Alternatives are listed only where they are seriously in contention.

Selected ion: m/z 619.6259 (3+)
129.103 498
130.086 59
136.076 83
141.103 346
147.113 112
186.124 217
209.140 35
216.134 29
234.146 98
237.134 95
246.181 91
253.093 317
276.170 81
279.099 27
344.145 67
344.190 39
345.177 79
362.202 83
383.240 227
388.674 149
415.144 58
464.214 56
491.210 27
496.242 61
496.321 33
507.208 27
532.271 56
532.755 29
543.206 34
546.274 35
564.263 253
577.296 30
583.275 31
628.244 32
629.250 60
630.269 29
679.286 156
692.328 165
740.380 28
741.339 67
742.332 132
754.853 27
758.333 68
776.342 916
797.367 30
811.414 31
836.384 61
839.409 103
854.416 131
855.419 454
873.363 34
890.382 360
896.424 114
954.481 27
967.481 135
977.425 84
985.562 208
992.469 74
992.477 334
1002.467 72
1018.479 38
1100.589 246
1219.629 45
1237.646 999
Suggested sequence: (cam)-KYDLDFKNPDSDQSK
Posterior probability: 0.70
Other candidates: K(cam)YDLDFKNPDSDQSK (confidence 0.20)
Same sequence; the site is what is uncertain.
From protein: Enolase (BJF96_g7533, A0A2J8FR21)
Species: Verticillium dahliae
Observed mass: 1855.856 Da
Peak assignments, assuming the first:
129.103	y1-H2O
130.086	y1-NH3
136.076	imm(Y)
147.113	y1
186.124	b1
216.134	y2-H2O
234.146	y2
344.145	internal-DLD
344.190	y3-H2O
345.177	y3-NH3
362.202	y3
388.674	y7^2+
415.144	internal-PDSD
464.214	b3
491.210	internal-DLDF
507.208	internal-YDLD
532.271	b8-H2O^2+
532.755	b8-NH3^2+
543.206	internal-PDSDQ
564.263	y5
577.296	b4
583.275	y10^2+
679.286	y6
692.328	b5
754.853	y13^2+
758.333	y7-H2O
776.342	y7
836.384	y14^2+
839.409	b6
873.363	y8-NH3
890.382	y8
967.481	b7
1018.479	y9

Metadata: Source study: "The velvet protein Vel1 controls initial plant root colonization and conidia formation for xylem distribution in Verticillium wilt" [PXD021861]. Taxonomy: Verticillium dahliae JR2. The sample: strain: JR2; material: mycelium; medium: potato dextrose medium; time: 72 h growth; extract: GFP-Trap affinity pull-down. Protease for the digest: trypsin. For these measurements the instrument was Q Exactive HF. Processing: isotope clusters collapsed and converted to charge 1; other peaks left as measured.